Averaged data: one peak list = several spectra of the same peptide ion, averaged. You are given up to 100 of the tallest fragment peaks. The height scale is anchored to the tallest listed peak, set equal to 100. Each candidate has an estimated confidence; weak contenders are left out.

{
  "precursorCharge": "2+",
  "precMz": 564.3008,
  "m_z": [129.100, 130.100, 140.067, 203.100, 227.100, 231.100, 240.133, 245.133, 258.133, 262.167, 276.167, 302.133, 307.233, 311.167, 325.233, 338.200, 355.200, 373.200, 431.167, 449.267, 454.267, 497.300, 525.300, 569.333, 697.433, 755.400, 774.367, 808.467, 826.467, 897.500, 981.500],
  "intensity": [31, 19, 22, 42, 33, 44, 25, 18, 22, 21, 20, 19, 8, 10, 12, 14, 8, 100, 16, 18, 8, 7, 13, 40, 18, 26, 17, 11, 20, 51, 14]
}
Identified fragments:
373.200	y3 +PEK
569.333	y5 +PV
697.433	y6 +K
826.467	y7 +E
897.500	y8 +A
449.267	y8^2
231.100	b2 +TE
302.133	b3 +A
431.167	b4 +E
755.400	b7 +KPV
981.500	b9 +PE
129.100	y1-18
355.200	y3-18
454.267	y4-18
276.167	y5-18^2
808.467	y7-18
203.100	a2
227.100	internal-PE
First choice: TEAEKPVPEK
Estimated confidence: 99%
Modified residues: none
Chemical formula: C49H82N12O18
Monoisotopic mass: 1126.5870 Da
Bonds covered: 6 of 9
Protein: Protein piccolo (Pclo, Q9JKS6)
Organism: Rattus norvegicus
Residues the ladder does not order: T1-E2, P6-V7, P8-E9

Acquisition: The sample analysed here came from Rattus norvegicus. Tandem mass spectra were obtained by CID.